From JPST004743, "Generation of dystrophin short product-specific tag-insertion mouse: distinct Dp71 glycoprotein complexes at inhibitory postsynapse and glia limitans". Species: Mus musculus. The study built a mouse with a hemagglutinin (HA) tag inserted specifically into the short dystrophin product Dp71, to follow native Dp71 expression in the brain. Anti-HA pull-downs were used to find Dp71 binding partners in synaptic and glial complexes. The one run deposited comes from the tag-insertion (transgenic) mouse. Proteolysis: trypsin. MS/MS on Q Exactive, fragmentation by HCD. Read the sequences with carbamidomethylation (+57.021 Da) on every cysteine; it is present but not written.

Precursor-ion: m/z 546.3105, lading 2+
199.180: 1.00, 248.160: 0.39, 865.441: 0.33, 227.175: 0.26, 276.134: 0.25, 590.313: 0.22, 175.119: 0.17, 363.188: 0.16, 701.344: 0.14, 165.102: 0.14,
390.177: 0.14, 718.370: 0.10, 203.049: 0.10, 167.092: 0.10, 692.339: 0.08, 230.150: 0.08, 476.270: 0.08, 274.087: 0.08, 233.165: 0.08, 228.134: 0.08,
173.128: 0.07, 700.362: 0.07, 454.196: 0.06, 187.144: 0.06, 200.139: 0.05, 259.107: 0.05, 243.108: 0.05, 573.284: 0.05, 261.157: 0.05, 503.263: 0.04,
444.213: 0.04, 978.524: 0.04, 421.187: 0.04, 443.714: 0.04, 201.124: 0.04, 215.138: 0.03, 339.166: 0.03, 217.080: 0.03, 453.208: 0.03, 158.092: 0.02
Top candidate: LLFQNLDTK
Probability: 99%
Next best: n/a
Elemental formula: C50H82N12O15
Backbone bonds with an ion: 7 of 8
Protein match: Gamma-2-syntrophin (Sntg2, Q925E0)
Protein positions: 483-491
Species: Mus musculus
Observed mass: 1090.606 Da
Peaks accounted for: a2 199.18, internal NL-CO 200.14, internal DT 217.08, b2 227.18, internal NL 228.13, y2-H2O 230.15, internal LF-CO 233.17, internal QN 243.11, y2 248.16, internal LF 261.16, internal FQ 276.13, y3 363.19, internal FQN 390.18, y4 476.27, internal LFQN 503.26, y5-NH3 573.28, y5 590.31, y6-H2O 700.36, y6-NH3 701.34, y6 718.37, y7 865.44, y8 978.52